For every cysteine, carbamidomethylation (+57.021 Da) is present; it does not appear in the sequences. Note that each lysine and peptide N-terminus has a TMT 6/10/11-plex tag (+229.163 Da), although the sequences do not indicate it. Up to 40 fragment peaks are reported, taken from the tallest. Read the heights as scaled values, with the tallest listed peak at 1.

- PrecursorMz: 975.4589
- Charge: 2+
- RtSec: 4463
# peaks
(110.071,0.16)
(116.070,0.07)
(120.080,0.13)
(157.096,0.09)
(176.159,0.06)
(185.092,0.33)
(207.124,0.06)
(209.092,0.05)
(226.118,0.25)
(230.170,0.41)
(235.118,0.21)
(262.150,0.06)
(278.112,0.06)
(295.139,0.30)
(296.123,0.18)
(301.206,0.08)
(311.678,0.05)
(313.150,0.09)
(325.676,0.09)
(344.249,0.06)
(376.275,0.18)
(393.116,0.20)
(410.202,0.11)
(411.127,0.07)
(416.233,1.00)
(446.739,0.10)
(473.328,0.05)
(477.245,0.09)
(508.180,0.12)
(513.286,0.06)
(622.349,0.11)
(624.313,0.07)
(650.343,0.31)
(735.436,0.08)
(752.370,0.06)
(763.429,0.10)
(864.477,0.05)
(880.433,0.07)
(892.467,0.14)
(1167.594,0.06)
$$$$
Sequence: ADPHLEFQQFPQS[Phospho]P
Probability: 0.90
Could also be: none
PTMs: phosphorylation on S13
Molecular formula: C83[13C]4H126N20[15N]O28P
Mass error: +5.6 ppm
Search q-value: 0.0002
From protein: Proton-coupled folate transporter (SLC46A1, Q96NT5)
Residues: 446-459
Organism: Homo sapiens
Precursor neutral mass: 1948.903 Da
Explained peaks: 110.071 [imm(H)] | 116.070 [y1] | 120.080 [imm(F)] | 185.092 [y2-H3PO4] | 207.124 [internal PH-CO] | 226.118 [internal PQ] | 230.170 [tag ion] | 235.118 [internal PH] | 301.206 [b1] | 313.150 [y3-H3PO4] | 393.116 [y3-H2O] | 410.202 [y4-H3PO4] | 411.127 [y3] | 416.233 [b2] | 477.245 [internal PHLE] | 508.180 [y4] | 513.286 [b3] | 622.349 [a4] | 624.313 [internal PHLEF] | 650.343 [b4] | 735.436 [a5] | 752.370 [internal PHLEFQ] | 763.429 [b5] | 864.477 [a6] | 892.467 [b6] | 1167.594 [b8]

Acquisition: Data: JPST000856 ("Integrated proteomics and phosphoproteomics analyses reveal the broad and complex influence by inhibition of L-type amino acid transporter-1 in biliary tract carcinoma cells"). The sample comes from Homo sapiens. Conditions of this sample: strain: KKU-100; material: biliary tract cancer cells; extract: IMAC phosphopeptide enrichment. Peptides were produced with trypsin as the protease. What were the spectra measured on? Q Exactive.